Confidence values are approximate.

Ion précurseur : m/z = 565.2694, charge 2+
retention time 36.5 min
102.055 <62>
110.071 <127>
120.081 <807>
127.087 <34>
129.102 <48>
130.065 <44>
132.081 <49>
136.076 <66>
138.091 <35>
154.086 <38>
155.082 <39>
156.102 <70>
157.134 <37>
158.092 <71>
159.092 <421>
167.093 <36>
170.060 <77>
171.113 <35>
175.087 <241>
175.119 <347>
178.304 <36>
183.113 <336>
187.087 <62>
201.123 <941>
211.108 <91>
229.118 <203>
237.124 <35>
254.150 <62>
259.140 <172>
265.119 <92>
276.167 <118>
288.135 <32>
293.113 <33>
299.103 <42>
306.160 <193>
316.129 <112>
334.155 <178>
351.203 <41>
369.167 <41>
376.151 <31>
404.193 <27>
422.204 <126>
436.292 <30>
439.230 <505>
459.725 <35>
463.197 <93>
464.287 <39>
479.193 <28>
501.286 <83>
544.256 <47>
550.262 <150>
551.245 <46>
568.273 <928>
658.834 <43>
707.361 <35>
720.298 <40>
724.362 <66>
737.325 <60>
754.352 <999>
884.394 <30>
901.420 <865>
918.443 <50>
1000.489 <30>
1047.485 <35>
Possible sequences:
  EVFWEYTR, 0.99
Error: +0.2 ppm
Matched intensity: 80%
Backbone bonds with an ion: 7 of 7
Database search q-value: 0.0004
Neutral mass: 1128.524 Da
Order taken from the database: none
Assigned peaks:
ion	m/z
a1	102.055
F immonium	120.081
Y immonium	136.076
y1-17	158.092
W immonium	159.092
y1	175.119
a2	201.123
b2-18	211.108
b2	229.118
int. YT-28	237.124
y2-17	259.140
int. YT	265.119
y2	276.167
int. WE-28	288.135
int. EY	293.113
int. FW-28	306.160
int. WE	316.129
int. FW	334.155
y5-17^2+	369.167
y3-17	422.204
y3	439.230
int. FWE	463.197
int. WEY	479.193
b4-18	544.256
y4-18	550.262
y4-17	551.245
y4	568.273
y5-17	737.325
y5	754.352
y6-17	884.394
y6	901.420
y7	1000.489

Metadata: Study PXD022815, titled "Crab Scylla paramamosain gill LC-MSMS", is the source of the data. Material from Scylla paramamosain was analysed. The protein sample was treated with trypsin for digestion. Run on Orbitrap Fusion Lumos, fragmented with HCD.